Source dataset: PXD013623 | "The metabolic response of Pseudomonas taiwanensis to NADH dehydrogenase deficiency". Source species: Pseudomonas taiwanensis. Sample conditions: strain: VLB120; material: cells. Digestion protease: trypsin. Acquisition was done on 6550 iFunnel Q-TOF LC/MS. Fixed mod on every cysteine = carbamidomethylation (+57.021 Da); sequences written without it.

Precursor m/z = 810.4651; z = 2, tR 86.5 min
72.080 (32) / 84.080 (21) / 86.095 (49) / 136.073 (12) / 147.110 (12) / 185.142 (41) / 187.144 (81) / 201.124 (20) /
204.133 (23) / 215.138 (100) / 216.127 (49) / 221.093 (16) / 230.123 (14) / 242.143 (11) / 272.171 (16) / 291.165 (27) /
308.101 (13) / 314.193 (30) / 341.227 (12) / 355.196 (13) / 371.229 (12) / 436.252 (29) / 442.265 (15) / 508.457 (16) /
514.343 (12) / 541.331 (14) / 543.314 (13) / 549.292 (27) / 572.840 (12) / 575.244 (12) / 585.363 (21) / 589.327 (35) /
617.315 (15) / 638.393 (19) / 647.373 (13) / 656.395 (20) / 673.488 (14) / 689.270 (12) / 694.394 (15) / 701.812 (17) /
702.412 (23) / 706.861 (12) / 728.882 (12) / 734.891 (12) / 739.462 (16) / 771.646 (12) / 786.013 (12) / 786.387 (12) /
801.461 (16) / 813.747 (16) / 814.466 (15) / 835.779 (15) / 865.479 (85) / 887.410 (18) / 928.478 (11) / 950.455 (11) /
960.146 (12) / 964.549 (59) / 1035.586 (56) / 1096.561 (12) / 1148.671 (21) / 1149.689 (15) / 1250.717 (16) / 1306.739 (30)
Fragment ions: y1 +K (147.110); y2 +G (204.133); y3 +S (291.165); y6 +NAL (589.327); y7 +L (702.412); y8 +Y (865.479); y9 +V (964.549); y10 +A (1035.586); y11 +L (1148.671); y13 +GT (1306.739); b2 +TL (215.138); b4 +VG (371.229); b6 +TL (585.363); b7 +A (656.395); y14-H2O(2+) (694.394); b7-H2O (638.393); a2 (187.144); prec-H2O(2+) (801.461); internal LS (201.124); immonium V (72.080); immonium K-NH3 (84.080); immonium L/I (86.095); immonium Y (136.073)
Best candidate: TLVGTLAVYLNALSGK
Reliability: almost certain
Modifications: none | Formula: C74H126N18O22 | Calculated mass: 1618.9294 Da | Mass error: -8.5 ppm | Cleavages seen: 12 of 15 | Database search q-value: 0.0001 | Protein match: Protein translocase subunit SecA (secA, A0ABR6V8S6)